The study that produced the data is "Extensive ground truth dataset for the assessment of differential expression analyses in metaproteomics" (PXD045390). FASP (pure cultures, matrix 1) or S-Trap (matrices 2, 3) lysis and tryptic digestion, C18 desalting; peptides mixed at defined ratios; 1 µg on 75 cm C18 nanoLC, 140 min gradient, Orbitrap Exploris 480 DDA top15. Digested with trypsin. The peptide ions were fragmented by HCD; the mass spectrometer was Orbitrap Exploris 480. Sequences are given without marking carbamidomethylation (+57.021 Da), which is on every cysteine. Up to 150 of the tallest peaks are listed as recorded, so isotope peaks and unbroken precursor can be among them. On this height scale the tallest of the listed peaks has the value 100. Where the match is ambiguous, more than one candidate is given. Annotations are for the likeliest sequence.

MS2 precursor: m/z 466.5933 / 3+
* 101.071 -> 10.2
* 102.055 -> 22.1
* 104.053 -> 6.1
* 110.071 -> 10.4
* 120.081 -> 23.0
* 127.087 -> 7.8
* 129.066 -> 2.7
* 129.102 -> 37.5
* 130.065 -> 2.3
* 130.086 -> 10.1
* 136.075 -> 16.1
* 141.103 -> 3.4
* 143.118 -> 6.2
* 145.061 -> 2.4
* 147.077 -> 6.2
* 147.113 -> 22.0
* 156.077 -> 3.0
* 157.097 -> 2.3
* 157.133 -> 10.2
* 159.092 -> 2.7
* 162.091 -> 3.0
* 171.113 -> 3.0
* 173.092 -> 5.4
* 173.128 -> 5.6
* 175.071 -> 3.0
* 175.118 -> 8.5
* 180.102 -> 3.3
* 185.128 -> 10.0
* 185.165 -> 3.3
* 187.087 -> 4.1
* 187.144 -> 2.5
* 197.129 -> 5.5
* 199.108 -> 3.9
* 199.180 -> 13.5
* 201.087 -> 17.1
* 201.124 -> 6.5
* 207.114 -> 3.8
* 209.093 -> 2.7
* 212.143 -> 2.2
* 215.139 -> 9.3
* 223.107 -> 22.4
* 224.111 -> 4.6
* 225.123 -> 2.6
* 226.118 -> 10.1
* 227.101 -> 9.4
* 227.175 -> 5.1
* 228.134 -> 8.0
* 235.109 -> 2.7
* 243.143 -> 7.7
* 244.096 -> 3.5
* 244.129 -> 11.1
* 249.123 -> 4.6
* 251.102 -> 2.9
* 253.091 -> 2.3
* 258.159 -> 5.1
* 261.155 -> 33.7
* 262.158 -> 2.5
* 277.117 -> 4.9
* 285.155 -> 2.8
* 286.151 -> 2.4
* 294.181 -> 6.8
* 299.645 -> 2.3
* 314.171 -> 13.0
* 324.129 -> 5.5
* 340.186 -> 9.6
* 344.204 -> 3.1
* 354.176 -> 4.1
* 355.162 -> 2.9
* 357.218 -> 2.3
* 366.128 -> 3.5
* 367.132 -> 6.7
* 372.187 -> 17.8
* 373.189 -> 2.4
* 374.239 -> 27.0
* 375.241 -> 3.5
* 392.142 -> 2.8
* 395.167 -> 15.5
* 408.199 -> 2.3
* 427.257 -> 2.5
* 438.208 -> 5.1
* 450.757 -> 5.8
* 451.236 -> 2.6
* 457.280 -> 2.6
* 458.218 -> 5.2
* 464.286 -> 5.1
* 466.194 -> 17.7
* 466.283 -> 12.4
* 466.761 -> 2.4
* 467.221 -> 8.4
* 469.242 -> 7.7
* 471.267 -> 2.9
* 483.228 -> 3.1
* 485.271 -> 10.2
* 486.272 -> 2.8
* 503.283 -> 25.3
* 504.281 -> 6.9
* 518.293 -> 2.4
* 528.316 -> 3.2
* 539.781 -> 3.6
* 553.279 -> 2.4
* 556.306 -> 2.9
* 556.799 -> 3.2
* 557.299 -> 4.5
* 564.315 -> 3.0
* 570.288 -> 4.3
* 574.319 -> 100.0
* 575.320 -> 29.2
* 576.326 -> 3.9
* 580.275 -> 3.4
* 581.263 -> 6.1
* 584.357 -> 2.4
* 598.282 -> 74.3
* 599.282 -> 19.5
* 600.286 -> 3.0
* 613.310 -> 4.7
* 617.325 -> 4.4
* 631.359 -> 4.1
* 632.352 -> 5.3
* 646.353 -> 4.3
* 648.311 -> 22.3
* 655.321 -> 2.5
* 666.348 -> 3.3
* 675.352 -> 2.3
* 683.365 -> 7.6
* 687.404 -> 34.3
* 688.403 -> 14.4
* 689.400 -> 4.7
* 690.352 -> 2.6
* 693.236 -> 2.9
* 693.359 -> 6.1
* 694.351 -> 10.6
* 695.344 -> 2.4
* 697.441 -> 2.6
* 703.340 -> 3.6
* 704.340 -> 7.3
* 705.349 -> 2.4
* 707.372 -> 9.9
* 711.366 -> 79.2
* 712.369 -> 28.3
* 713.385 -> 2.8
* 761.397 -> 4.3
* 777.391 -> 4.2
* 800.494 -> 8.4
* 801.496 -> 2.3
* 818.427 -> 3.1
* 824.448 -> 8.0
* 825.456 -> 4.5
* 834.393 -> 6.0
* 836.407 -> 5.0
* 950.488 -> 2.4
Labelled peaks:
imm. E 102.06
y1-H2O 129.10
y1-NH3 130.09
y1 147.11
int. LA-CO 157.13
int. AE-CO 173.09
int. LA 185.13
int. EP-CO 199.11
int. LL-CO 199.18
int. AE 201.09
int. EP-H2O 209.09
b2-NH3 226.12
int. EP 227.10
int. LL 227.18
int. IN 228.13
b2 243.14
y2-NH3 244.13
y2 261.16
y2+i 262.16
b5(2+) 299.65
int. LAE 314.17
int. PEL 340.19
y6(2+) 344.20
b3-H2O 354.18
b3-NH3 355.16
b3 372.19
b3+i 373.19
y3 374.24
y3+i 375.24
int. ELLA 427.26
b4 469.24
y4-H2O 485.27
y4-H2O+i 486.27
y4 503.28
y5-H2O 556.31
a5 570.29
y5 574.32
y5+i 575.32
y5+2i 576.33
b5-H2O 580.28
b5 598.28
b5+i 599.28
b5+2i 600.29
b11-H2O(2+) 617.33
y6 687.40
y6+i 688.40
y6+2i 689.40
b6-H2O 693.36
b6 711.37
b6+i 712.37
y7 800.49
y7+i 801.50
b7 824.45
b7+i 825.46
Ranking:
1. KNEPELLAEINK, probability 0.99
Modified residues: none
Molecular formula: C61H104N16O21
Monoisotopic mass: 1396.7562 Da
Error: +1.3 ppm
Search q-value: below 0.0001
Neutral mass: 1396.758 Da
Order not fixed by the main ion series: K1-N2